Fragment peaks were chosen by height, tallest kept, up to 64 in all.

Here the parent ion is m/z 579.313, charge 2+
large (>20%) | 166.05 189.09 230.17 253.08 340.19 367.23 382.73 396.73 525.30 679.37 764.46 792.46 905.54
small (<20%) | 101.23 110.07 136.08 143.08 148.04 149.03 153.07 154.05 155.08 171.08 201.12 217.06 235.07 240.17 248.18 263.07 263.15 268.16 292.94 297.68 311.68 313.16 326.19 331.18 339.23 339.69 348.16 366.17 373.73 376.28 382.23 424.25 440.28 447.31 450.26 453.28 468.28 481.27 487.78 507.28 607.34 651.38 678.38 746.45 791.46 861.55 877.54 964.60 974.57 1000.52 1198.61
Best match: [TMT6plex]-HTGPGILSM[Oxidation]
Estimated confidence: 75%
Other contenders: [TMT6plex]-HTGPGLLSM[Oxidation] (20%)
These differ only by I and L, which have the same mass.
Measured neutral mass: 1156.611 Da
Marked peaks for the first candidate: y2 = 253.08 | b5²⁺ = 340.19 | y1 = 166.05 | b5 = 679.37 | a6 = 764.46 | b6 = 792.46 | y2-CH4SO = 189.09 | b3 = 525.30 | b6²⁺ = 396.73 | b1 = 367.23 | whole tag = 230.17 | b7 = 905.54 | b2 = 468.28 | y2-H2O = 235.07 | a7 = 877.54 | y3-H2O = 348.16 | y3 = 366.17 | a1 = 339.23 | b8-H2O²⁺ = 487.78 | b5-H2O²⁺ = 331.18 | int(LS) = 201.12 | a5 = 651.38 | b4²⁺ = 311.68 | imm(H) = 110.07 | b3-H2O = 507.28 | b8-H2O = 974.57 | int(PGI) = 268.16 | a2 = 440.28 | int(GP) = 155.08 | b2-H2O = 450.26 | y1-H2O = 148.04

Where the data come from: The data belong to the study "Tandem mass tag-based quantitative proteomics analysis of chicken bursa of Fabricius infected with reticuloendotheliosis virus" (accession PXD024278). Sampled organism(s): Gallus gallus. Recorded for this sample: strain: specific-pathogen-free chicken; material: bursa of Fabricius; fraction: 5. Enzyme: trypsin. Mass spectrometer Q Exactive Plus, fragmentation HCD.